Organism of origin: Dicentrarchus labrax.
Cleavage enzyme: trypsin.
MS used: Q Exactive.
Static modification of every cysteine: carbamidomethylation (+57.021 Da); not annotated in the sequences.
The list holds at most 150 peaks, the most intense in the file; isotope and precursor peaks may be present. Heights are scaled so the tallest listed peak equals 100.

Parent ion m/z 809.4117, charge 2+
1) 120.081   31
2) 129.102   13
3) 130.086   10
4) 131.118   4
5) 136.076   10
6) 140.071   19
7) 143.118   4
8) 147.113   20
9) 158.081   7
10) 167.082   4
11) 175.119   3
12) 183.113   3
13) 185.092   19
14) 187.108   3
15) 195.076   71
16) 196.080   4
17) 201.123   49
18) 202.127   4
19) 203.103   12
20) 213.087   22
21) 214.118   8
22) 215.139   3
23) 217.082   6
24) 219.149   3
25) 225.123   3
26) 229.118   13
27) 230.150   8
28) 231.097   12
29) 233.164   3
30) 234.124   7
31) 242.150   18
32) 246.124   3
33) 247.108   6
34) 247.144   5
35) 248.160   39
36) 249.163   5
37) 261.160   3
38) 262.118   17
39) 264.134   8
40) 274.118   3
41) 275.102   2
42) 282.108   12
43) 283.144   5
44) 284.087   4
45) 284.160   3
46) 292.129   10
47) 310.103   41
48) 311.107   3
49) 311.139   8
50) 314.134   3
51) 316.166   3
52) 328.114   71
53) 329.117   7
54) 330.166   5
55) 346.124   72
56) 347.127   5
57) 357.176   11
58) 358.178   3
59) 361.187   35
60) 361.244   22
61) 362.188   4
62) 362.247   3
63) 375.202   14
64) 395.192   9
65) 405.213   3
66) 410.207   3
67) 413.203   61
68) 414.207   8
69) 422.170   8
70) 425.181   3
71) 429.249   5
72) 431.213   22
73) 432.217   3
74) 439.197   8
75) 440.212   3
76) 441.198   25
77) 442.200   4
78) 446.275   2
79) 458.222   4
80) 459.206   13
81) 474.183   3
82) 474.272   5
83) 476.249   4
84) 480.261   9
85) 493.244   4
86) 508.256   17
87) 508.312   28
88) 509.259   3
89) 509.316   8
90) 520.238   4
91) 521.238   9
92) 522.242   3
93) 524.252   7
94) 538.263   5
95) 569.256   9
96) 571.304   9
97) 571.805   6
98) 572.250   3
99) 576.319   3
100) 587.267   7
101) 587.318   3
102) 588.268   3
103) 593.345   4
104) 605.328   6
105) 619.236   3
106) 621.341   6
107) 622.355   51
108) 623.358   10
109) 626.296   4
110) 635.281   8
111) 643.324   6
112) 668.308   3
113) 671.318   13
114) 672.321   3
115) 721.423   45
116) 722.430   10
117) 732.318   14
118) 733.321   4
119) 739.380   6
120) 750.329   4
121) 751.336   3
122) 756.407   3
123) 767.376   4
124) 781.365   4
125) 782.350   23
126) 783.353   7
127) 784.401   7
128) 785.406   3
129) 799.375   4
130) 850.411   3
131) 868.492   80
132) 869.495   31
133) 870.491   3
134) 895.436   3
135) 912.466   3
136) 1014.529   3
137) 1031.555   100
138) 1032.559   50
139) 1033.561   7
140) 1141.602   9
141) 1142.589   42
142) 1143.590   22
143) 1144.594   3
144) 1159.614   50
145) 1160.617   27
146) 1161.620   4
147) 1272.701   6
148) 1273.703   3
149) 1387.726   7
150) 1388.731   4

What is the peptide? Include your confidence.
ETDIQYFVNFITK, secure

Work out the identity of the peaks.
F immonium (120.081), y1-18 (129.102), y1-17 (130.086), Y immonium (136.076), y1 (147.113), int. DI-28 (201.123), int. DI-28 iso1 (202.127), a2 (203.103), b2-18 (213.087), int. VN (214.118), int. IT (215.139), int. TD (217.082), int. FV-28 (219.149), int. DI (229.118), y2-18 (230.150), b2 (231.097), int. FI-28 (233.164), int. NF-28 (234.124), int. IQ (242.150), int. FV (247.144), y2 (248.160), y2 iso1 (249.163), int. FI (261.160), int. NF (262.118), int. QY-28 (264.134), int. YF-28 (283.144), int. QY (292.129), int. YF (311.139), b3-18 (328.114), b3-18 iso1 (329.117), int. TDI (330.166), b3 (346.124), b3 iso1 (347.127), int. DIQ (357.176), int. DIQ iso1 (358.178), int. FVN (361.187), y3 (361.244), int. FVN iso1 (362.188), y3 iso1 (362.247), int. NFI (375.202), int. IQY (405.213), int. YFV (410.207), a4 (431.213), a4 iso1 (432.217), int. QYF (439.197), b4-18 (441.198), b4-18 iso1 (442.200), int. TDIQ (458.222), b4 (459.206), int. VNFI (474.272), int. NFIT (476.249), int. FVNF (508.256), y4 (508.312), int. FVNF iso1 (509.259), y4 iso1 (509.316), int. DIQY (520.238), int. YFVN (524.252), int. QYFV (538.263), b5-18 (569.256), y9-18(2+) (571.304), y9-18(2+) iso1 (571.805), b5 (587.267), b5 iso1 (588.268), y5-17 (605.328), y5 (622.355), y5 iso1 (623.358), y6 (721.423), y6 iso1 (722.430), b6-18 (732.318), b6-18 iso1 (733.321), b6 (750.329), b6 iso1 (751.336), y7 (868.492), y7 iso1 (869.495), y7 iso2 (870.491), y8-17 (1014.529), y8 (1031.555), y8 iso1 (1032.559), y8 iso2 (1033.561), y9-18 (1141.602), y9-17 (1142.589), y9-17 iso1 (1143.590), y9-17 iso2 (1144.594), y9 (1159.614), y9 iso1 (1160.617), y9 iso2 (1161.620), y10 (1272.701), y10 iso1 (1273.703), y11 (1387.726), y11 iso1 (1388.731)

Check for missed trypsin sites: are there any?
No missed cleavages.

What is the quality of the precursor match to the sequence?
The m/z should be 809.4116 in theory, so the error is +0.1 ppm.